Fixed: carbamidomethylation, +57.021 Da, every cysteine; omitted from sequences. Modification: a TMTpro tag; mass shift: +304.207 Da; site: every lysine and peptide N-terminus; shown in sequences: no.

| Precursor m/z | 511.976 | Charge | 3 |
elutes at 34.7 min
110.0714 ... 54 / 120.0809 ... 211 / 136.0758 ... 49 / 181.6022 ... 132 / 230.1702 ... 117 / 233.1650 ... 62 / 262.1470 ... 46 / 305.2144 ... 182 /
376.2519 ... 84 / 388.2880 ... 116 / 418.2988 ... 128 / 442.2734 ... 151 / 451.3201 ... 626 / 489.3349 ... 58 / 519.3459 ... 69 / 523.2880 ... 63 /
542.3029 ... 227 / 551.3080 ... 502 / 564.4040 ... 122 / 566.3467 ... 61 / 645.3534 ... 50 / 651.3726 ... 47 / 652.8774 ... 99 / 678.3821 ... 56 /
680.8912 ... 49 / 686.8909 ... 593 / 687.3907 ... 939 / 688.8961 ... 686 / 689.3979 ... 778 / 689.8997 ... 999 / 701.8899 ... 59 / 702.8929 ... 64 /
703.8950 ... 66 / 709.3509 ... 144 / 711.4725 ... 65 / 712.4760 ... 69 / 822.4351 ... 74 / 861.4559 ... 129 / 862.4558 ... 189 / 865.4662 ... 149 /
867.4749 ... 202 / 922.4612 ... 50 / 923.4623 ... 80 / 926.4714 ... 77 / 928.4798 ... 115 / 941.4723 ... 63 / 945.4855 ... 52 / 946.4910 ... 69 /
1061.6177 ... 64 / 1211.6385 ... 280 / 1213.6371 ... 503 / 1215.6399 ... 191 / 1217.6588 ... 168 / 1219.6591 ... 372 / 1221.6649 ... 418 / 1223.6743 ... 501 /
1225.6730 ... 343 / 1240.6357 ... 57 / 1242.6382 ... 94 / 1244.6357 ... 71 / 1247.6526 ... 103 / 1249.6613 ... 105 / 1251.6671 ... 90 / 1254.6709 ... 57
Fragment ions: 451.32 (y1) | 564.40 (y2) | 711.47 (y3) | 376.25 (b1) | 523.29 (b2) | 709.35 (b4) | 822.44 (b5) | 645.35 (b4-CH4SO) | 120.08 (F immonium) | 305.21 (tag ion) | 712.48 (y3 isotope)
Interpretation: AM[+15.9949]EGIFIK via the M+1 peak
ID confidence: 0.40

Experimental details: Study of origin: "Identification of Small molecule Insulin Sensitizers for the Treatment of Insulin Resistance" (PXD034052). Organism of origin: Mus musculus. The protein sample was treated with trypsin for digestion. Fragment spectra were generated by HCD and measured on Orbitrap Eclipse.